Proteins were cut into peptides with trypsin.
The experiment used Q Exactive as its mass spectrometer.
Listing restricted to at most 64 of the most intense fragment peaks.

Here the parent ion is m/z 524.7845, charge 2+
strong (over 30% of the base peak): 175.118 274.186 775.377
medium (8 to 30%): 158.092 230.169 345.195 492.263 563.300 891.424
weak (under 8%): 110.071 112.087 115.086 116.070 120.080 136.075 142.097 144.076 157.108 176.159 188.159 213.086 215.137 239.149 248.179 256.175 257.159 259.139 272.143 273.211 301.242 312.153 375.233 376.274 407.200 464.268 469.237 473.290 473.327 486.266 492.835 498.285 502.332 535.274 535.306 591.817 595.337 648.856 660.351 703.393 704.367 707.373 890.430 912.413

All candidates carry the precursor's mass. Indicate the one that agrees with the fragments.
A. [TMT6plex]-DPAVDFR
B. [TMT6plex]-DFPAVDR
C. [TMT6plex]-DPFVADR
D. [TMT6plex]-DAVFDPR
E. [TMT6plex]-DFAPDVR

Choose E, [TMT6plex]-DFAPDVR.

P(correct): 99%
Annotation:
112.087: imm. R-NH3
120.080: imm. F
157.108: y1-H2O
158.092: y1-NH3
175.118: y1
213.086: PD internal
230.169: intact tag
256.175: y2-H2O
257.159: y2-NH3
274.186: y2
312.153: PDV internal
345.195: b1
464.268: a2
469.237: y4-NH3
486.266: y4
492.263: b2
535.306: a3
563.300: b3
660.351: b4
704.367: y6
775.377: b5